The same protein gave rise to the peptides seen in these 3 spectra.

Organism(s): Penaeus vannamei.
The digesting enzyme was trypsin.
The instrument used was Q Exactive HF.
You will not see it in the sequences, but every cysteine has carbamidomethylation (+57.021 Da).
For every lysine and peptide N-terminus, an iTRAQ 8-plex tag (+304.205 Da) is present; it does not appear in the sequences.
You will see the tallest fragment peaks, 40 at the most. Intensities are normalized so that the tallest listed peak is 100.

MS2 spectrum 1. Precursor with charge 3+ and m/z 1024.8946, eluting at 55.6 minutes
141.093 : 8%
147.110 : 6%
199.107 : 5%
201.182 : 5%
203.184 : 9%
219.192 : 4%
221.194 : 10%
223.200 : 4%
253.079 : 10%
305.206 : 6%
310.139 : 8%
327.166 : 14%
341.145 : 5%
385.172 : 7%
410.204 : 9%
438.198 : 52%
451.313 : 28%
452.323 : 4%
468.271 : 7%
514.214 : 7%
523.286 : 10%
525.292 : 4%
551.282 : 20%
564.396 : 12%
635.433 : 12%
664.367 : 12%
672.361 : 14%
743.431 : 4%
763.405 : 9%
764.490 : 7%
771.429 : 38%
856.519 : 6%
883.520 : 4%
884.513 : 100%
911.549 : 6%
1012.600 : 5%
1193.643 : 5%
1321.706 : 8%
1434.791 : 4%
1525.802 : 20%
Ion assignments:
451.313  y1
564.396  y2
635.433  y3
764.490  y4
911.549  y5
1012.600  y6
664.367  y9(2+)
1525.802  y11
763.405  y11(2+)
468.271  b1
525.292  b2
672.361  b3
771.429  b4
884.513  b5
1193.643  b8
1321.706  b9
1434.791  b10
743.431  a4
856.519  a5
199.107  internal PT
310.139  internal PPD
341.145  internal PDQ
385.172  internal PTGE
438.198  internal PPDQ
514.214  internal PTGEE
551.282  internal PPDQI
Proposed sequence: YGFVLPPDQIIPTGEETFEALK
Probability correct: 0.99
Next best: -

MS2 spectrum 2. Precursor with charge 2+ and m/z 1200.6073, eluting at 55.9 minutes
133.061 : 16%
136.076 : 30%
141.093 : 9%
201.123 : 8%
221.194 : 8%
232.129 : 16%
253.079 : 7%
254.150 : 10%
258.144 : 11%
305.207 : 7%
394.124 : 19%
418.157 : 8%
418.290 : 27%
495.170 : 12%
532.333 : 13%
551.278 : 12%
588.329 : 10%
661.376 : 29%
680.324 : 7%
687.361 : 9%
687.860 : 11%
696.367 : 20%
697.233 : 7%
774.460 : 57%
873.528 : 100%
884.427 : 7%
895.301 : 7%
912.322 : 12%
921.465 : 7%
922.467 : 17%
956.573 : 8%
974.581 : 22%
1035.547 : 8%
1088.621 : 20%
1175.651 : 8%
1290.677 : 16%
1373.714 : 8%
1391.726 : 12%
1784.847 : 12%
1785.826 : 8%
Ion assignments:
133.061  y1
232.129  y2
418.290  b1
532.333  b2
661.376  b3
774.460  b4
873.528  b5
974.581  b6
1088.621  b7
1175.651  b8
1290.677  b9
1391.726  b10
1784.847  b13
956.573  b6-18
1373.714  b10-18
201.123  internal VT
258.144  internal SAV
394.124  internal YDD
418.157  internal TNSD
495.170  internal DTYD
136.076  immonium Y
Proposed sequence: LNELVTNSDTYDDILSAVN
Probability correct: 0.99
Next best: -

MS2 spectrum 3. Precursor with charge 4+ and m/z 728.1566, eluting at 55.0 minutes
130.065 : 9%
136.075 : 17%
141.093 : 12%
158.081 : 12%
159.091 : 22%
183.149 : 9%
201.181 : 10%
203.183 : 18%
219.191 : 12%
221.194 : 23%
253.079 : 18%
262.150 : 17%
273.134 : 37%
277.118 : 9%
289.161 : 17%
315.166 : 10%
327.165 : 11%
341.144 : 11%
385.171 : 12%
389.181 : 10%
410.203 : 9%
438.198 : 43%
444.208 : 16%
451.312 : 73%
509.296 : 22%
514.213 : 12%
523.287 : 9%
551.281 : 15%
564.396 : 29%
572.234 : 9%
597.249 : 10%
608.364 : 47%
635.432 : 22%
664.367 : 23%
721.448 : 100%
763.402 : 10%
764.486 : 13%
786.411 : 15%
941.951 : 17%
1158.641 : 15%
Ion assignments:
451.312  y1
564.396  y2
635.432  y3
764.486  y4
763.402  y11(2+)
509.296  b2
608.364  b3
721.448  b4
1158.641  b8
341.144  internal PDQ
385.171  internal PTGE
514.213  internal PTGEE
Proposed sequence: GFVLPPDQIIPTGEETFEALK
Probability correct: 0.99
Next best: -

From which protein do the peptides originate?
Carboxypeptidase B (C7M84_024973, A0A3R7SYN4).

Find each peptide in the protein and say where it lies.
LNELVTNSDTYDDILSAVN (2-20), YGFVLPPDQIIPTGEETFEALK (195-216), GFVLPPDQIIPTGEETFEALK (196-216).

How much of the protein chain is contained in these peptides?
They cover 18% of the protein, 41 of its 229 residues.